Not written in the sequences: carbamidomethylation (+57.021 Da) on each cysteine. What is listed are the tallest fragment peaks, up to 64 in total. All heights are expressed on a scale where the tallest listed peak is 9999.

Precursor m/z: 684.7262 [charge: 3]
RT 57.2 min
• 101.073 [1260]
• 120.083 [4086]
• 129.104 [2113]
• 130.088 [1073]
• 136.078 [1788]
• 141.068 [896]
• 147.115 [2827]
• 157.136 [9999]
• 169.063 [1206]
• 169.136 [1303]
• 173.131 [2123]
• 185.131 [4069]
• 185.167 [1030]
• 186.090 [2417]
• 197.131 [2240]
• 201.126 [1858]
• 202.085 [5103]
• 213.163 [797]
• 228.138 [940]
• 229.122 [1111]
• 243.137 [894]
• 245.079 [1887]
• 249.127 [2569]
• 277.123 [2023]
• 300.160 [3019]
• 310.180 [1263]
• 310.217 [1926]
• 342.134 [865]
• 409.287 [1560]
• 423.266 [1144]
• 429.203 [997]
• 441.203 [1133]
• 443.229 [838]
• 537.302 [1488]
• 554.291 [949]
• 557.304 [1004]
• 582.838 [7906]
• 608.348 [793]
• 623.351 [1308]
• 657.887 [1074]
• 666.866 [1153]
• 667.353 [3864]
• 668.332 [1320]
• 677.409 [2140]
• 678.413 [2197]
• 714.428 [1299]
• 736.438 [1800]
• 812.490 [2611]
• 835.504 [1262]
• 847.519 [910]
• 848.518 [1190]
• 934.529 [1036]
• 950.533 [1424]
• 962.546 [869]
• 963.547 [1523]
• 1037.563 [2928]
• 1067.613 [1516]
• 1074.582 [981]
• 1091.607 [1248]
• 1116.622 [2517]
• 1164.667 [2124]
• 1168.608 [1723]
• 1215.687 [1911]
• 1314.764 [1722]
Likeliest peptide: ALDEPVIVVGSHADILLYK (0.99)
Elemental formula: C95H154N22O28
Monoisotopic mass: 2051.1303 Da
Intensity explained: 40%
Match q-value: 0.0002
Protein: tRNA (Adenosine(37)-N6)-threonylcarbamoyltransferase complex dimerization subunit type 1 TsaB (tsaB, A0A1D2L2W7)
Protein positions: 155-173
Precursor neutral mass: 2051.157 Da
Assigned peaks: 157.136 a2, 185.131 b2, 300.160 b3, 147.115 y1, 812.490 y15²⁺, 1116.622 y10, 129.104 y1-H2O, 310.217 internal PVI, 1215.687 y11, 136.078 immonium Y, 1314.764 y12, 409.287 internal PVIV, 623.351 y17³⁺, 714.428 y13²⁺, 310.180 y2, 835.504 y7, 423.266 y3, 441.203 internal DEPV, 657.887 y12²⁺, 130.088 y1-NH3, 934.529 y17²⁺, 429.203 b4, 342.134 internal DEP, 608.348 y11²⁺

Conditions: Digest: trypsin. MS/MS on Q Exactive HF-X, fragmentation by HCD.